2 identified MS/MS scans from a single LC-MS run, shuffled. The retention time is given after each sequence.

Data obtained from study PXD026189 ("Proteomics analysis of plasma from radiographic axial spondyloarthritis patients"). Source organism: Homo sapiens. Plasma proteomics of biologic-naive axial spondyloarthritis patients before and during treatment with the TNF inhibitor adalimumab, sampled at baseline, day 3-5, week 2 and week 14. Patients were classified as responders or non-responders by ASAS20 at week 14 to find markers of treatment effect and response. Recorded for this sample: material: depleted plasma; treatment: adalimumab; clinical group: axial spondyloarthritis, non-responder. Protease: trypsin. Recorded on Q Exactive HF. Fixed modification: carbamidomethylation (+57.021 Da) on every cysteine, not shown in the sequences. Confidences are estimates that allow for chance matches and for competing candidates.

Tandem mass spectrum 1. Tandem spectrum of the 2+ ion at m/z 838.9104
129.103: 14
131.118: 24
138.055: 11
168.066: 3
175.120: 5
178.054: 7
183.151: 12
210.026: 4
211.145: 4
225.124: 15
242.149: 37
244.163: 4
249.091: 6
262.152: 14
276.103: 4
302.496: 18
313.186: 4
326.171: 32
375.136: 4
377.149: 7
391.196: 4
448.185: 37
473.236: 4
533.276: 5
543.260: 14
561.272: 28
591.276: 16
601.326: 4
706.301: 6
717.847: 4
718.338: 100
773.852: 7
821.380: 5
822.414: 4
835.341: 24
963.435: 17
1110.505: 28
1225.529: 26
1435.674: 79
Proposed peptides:
1. LQPLDFKEN(+0.98)AEQ(+0.98)SR (99%)
Interpreted peaks:
- y1, 175.120
- internal PL-CO, 183.151
- internal PL, 211.145
- b2-NH3, 225.124
- b2, 242.149
- y2, 262.152
- internal PLD, 326.171
- y3, 391.196
- internal PLDF, 473.236
- y5, 591.276
- y6, 706.301
- y12++, 718.338
- y13-NH3++, 773.852
- y7, 835.341
- y8, 963.435
- y9, 1110.505
- y10, 1225.529
- y12, 1435.674
RT (min): 46.5

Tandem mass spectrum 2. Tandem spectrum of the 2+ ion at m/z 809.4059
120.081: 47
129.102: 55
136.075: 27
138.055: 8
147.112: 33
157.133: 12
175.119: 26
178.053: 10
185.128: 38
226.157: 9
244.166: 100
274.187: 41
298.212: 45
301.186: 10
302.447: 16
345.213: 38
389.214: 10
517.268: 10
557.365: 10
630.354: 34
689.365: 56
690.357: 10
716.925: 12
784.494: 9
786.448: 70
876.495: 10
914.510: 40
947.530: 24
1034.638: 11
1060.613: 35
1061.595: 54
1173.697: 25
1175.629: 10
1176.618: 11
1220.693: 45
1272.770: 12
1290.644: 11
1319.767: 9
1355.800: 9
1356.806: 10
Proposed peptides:
1. GGVNDNFQGVLQN(+0.98)VR (98%)
Interpreted peaks:
- imm(F), 120.081
- y1, 175.119
- y2, 274.187
- y3, 389.214
- y4, 517.268
- y5, 630.354
- y7, 786.448
- y8, 914.510
- y9, 1061.595
- y10, 1175.629
- y11, 1290.644
RT (min): 66.2